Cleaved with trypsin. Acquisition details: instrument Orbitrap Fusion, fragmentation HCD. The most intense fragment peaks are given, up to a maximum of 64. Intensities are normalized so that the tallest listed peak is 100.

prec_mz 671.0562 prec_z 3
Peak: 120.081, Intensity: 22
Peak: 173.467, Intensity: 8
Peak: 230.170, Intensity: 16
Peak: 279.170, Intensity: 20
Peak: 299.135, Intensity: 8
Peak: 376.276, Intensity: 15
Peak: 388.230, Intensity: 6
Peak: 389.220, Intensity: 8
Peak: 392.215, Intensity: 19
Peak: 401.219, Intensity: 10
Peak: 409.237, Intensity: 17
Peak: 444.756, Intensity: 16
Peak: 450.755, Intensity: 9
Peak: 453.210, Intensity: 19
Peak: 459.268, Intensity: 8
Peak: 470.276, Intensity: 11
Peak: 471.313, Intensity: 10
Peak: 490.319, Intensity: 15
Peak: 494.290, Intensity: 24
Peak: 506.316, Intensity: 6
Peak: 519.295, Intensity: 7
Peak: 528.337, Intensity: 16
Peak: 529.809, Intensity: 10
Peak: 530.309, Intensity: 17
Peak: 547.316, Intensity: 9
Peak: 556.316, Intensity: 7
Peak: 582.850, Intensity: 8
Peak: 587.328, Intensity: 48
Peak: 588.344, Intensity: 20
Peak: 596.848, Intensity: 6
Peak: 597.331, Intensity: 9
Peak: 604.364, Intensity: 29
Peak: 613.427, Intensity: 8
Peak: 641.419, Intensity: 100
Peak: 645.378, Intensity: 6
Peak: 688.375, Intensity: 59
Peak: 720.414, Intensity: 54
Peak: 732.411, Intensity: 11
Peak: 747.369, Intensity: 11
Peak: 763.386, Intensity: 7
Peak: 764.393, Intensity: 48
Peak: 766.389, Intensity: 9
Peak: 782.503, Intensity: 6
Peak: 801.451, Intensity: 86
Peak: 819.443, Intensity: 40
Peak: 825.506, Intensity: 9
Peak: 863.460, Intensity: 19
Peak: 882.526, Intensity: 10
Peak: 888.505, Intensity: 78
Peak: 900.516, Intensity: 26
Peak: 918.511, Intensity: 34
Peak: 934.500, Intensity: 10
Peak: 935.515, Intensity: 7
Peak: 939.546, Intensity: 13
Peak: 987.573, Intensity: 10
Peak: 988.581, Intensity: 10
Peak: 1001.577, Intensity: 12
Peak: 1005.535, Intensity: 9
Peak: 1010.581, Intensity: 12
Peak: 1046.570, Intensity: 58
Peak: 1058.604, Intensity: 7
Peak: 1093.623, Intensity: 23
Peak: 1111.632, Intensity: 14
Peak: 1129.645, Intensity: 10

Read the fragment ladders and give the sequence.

The precursor has m/z 671.0562 and charge 3+, which gives a neutral mass of 2010.147 Da.

y ions read from the C-terminal end; the starting point is water plus a proton (19.018):
y 388.230: +369.212 = an unassigned stretch
y 459.268: +71.038 = A
y 530.309: +71.041 = A
y 587.328: +57.019 = G
y 688.375: +101.047 = T
y 801.451: +113.076 = L/I
y 1001.577: +200.126 = possibly L/I + S, or T + V (order not shown)
y 1129.645: +128.068 = possibly Q, or A + G (order not shown)
Step from the final y ion to the whole peptide (MH+): 881.51 = an unassigned stretch

From a start of one proton (1.007), the b ions read from the N-terminal end:
b2 471.313: +470.306 = possibly L/I + Q, after taking off the terminal +229.16 (order not shown)
b3 528.337: +57.024 = G
b4 641.419: +113.082 = L/I
b6 825.506: +184.087 = possibly P + S (order not shown)
b7 882.526: +57.020 = G
b8 939.546: +57.020 = G
b9 1010.581: +71.035 = A
b10 1111.632: +101.051 = T

Between the cleavages of b 1111.632 and y 801.451, by the precursor mass: 99.08 = V

These singly charged ions give only part of the sequence: <gap 470.306>GL<gap 184.087>GGATVLTGAA<gap 369.212>. Mass does not tell L from I, so L stands for either.

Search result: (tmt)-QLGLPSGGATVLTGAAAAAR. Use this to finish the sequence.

(tmt)-QL accounts for the 470.306 gap (calc. 470.306).
PS accounts for the 184.087 gap (calc. 184.085).
AAAR accounts for the 369.212 gap (calc. 369.212).
Whole peptide: calculated 2010.142 Da, measured 2010.147.

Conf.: 99%
Peaks accounted for:
ion	m/z
b4+	641.42
y9+	801.45
y8+	688.38
y7+	587.33
b10-H2O+	1093.62
y6+	530.31
b3+	528.34
intact tag	230.17
b10+	1111.63
b8+	939.55
b9+	1010.58
y11+	1001.58
b7+	882.53
y13+	1129.65
b2+	471.31
b6+	825.51
int PSGG	299.14
a4+	613.43
y5+	459.27
y13-H2O++	556.32
y4+	388.23